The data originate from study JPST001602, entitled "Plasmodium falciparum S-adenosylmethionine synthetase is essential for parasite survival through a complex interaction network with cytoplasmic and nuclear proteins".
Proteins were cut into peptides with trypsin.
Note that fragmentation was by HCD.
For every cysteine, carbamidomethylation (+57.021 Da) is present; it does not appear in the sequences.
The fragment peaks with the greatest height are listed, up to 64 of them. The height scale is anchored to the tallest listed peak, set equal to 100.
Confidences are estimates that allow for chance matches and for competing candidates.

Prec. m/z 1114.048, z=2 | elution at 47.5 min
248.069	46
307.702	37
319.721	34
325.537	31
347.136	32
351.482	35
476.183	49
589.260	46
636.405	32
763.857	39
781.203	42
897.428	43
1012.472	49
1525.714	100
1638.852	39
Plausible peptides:
  SCVELISELALDFSNLSDSK (90%)
Modified residues: only the fixed ones
Molecular formula: C95H155N23O36S
Monoisotopic mass: 2226.0726 Da
Share of listed intensity explained: 62%
Bond coverage: 7 of 19
Order not fixed by the main ion series: S1-C2, S7-L11, F13-K20
Peaks accounted for:
* 248.069 = b2
* 347.136 = b3
* 476.183 = b4
* 589.260 = b5
* 897.428 = y8
* 1012.472 = y9
* 1525.714 = y14
* 1638.852 = y15